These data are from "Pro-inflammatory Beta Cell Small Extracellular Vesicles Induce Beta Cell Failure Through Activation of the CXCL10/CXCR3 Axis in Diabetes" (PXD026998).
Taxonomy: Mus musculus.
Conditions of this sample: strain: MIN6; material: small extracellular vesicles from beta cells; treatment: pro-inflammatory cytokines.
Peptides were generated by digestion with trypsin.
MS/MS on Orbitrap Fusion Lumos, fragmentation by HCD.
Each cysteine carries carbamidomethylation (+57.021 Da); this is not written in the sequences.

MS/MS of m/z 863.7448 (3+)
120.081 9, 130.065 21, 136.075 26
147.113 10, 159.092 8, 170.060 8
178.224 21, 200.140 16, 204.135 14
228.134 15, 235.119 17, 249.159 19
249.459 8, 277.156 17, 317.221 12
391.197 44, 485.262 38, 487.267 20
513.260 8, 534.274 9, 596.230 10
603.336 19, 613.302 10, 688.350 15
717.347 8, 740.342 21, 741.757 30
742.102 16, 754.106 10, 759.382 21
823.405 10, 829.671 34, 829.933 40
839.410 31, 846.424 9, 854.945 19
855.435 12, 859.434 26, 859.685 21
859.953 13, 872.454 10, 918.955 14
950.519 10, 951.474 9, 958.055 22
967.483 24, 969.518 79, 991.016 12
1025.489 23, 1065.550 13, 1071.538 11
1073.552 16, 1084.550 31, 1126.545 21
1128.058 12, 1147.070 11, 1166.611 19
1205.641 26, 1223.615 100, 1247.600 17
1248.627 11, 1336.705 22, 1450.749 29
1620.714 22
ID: DM(+15.99)QHLVVWTSEYDPLASNPGWK (very strong, 98%)
Elemental formula: C117H169N29O36S | Monoisotopic mass: 2588.2006 Da | Intensity explained: 32% | From protein: Neuroendocrine convertase 1 (Pcsk1, P63239) | Residues: 406-427 | Protein's organism: Mus musculus | Order not shown by the fragments: D1-V6, S10-E11, S17-N18, P19-W21
Peak identities:
120.081 9 unknown, 130.065 21 unknown, 136.075 26 Y immonium
147.113 10 y1, 159.092 8 W immonium, 170.060 8 unknown
178.224 21 unknown, 200.140 16 unknown, 204.135 14 unknown
228.134 15 unknown, 235.119 17 unknown, 249.159 19 unknown
249.459 8 unknown, 277.156 17 unknown, 317.221 12 unknown
391.197 44 unknown, 485.262 38 y9^2, 487.267 20 y4
513.260 8 unknown, 534.274 9 unknown, 596.230 10 unknown
603.336 19 unknown, 613.302 10 unknown, 688.350 15 y6
717.347 8 unknown, 740.342 21 b6, 741.757 30 unknown
742.102 16 unknown, 754.106 10 unknown, 759.382 21 y7
823.405 10 unknown, 829.671 34 unknown, 829.933 40 unknown
839.410 31 b7, 846.424 9 unknown, 854.945 19 unknown
855.435 12 y8-NH3, 859.434 26 unknown, 859.685 21 unknown
859.953 13 unknown, 872.454 10 y8, 918.955 14 unknown
950.519 10 unknown, 951.474 9 unknown, 958.055 22 unknown
967.483 24 unknown, 969.518 79 y9, 991.016 12 unknown
1025.489 23 b8, 1065.550 13 unknown, 1071.538 11 unknown
1073.552 16 unknown, 1084.550 31 y10, 1126.545 21 b9
1128.058 12 unknown, 1147.070 11 unknown, 1166.611 19 unknown
1205.641 26 unknown, 1223.615 100 unknown, 1247.600 17 y11
1248.627 11 unknown, 1336.705 22 unknown, 1450.749 29 unknown
1620.714 22 b13